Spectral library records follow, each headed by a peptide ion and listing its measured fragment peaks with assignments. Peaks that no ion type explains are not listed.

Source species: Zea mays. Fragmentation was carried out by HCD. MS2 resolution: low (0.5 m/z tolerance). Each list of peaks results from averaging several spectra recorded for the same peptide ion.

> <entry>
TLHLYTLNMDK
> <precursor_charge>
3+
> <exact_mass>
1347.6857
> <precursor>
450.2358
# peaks
  Mz 729.35 Int 21 b6
  Mz 721.28 Int 12 y6
  Mz 712.35 Int 12 b6-H2O isotope
  Mz 711.35 Int 32 b6-H2O
  Mz 629.21 Int 11 b5 isotope
  Mz 628.25 Int 26 b5
  Mz 621.25 Int 10 y5 isotope
  Mz 620.25 Int 28 y5
  Mz 610.31 Int 10 b5-H2O
  Mz 508.17 Int 32 y4 isotope
  Mz 507.13 Int 81 y4
  Mz 466.24 Int 15 b4 isotope
  Mz 465.24 Int 46 b4
  Mz 447.22 Int 11 b4-H2O
  Mz 437.24 Int 14 a4
  Mz 394.13 Int 10 y3 isotope
  Mz 393.13 Int 47 y3
  Mz 361.05 Int 19 y6^2+
  Mz 353.07 Int 23 b3 isotope
  Mz 352.16 Int 100 b3
  Mz 334.15 Int 33 b3-H2O
  Mz 262.11 Int 83 y2
  Mz 215.15 Int 10 b2
  Mz 187.17 Int 52 a2
  Mz 147.17 Int 42 y1
  Mz 136.19 Int 69 imm(Y)
Certainty: 99%

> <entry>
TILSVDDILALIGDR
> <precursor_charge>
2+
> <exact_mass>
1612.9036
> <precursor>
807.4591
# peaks
  Mz 1400.76 Int 46 y13 isotope
  Mz 1399.78 Int 57 y13
  Mz 1287.67 Int 68 y12 isotope
  Mz 1286.67 Int 89 y12
  Mz 1199.63 Int 44 y11
  Mz 1101.53 Int 67 y10 isotope
  Mz 1100.55 Int 100 y10
  Mz 986.53 Int 23 y9 isotope
  Mz 985.53 Int 42 y9
  Mz 744.38 Int 4 b7
  Mz 644.35 Int 55 y6
Certainty: 99%